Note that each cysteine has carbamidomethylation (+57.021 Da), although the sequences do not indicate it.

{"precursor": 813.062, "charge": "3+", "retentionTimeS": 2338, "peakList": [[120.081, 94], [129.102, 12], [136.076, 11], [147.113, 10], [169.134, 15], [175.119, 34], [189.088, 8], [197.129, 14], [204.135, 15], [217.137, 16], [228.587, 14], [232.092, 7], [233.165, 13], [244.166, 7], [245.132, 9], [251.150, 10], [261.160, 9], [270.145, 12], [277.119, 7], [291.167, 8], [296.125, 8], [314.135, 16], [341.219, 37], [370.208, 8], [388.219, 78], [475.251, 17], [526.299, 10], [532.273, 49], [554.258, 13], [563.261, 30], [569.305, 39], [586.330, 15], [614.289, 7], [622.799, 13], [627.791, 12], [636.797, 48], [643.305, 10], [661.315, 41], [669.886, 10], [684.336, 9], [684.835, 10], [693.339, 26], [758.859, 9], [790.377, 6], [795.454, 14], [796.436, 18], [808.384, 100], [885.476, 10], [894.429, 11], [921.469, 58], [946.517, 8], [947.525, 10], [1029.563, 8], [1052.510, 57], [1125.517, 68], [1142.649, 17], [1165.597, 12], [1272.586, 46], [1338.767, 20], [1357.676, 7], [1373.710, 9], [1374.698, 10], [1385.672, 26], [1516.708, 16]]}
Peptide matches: {"SGSPRPTEPTDFLMLFEGSPSGK": 0.99}
Modifications: none; Chemical formula: C107H165N27O36S; Theoretical neutral mass: 2436.1631 Da; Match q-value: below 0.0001; Protein: Centrosomal protein of 131 kDa (CEP131, Q9UPN4); Residues: 87-109; Taxon: Homo sapiens; Measured neutral mass: 2436.164 Da
Interpreted peaks:
  120.081 imm(F)
  129.102 y1-H2O
  147.113 y1
  204.135 y2
  217.137 int. LM-CO
  232.092 b3
  233.165 int. FL-CO
  245.132 int. LM
  261.160 int. FL
  277.119 int. FE
  291.167 y3
  296.125 int. PTD-H2O
  314.135 int. PTD
  370.208 y4-H2O
  388.219 y4
  475.251 y5
  532.273 y6
  554.258 b11-H2O++
  563.261 b11++
  627.791 b12-H2O++
  636.797 b12++
  643.305 y7-H2O
  661.315 y7
  684.336 b13-H2O++
  684.835 b13-H2O++ M+1
  693.339 b13++
  758.859 b14++
  790.377 y8-H2O
  808.384 y8
  921.469 y9
  1052.510 y10
  1125.517 b11
  1165.597 y11
  1272.586 b12
  1357.676 a13
  1385.672 b13
  1516.708 b14

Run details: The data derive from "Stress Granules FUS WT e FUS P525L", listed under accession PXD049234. Sample origin: Homo sapiens. The study characterises the protein content of stress granules in a neural human cell model carrying wild-type FUS or the ALS-linked FUS P525L mutant. Stress granules induced by arsenite were immunoprecipitated through GFP-tagged G3BP1, with beads-only controls, in triplicate. Digestion was done with trypsin. Tandem mass spectra were obtained on Orbitrap Exploris 480 by means of HCD fragmentation.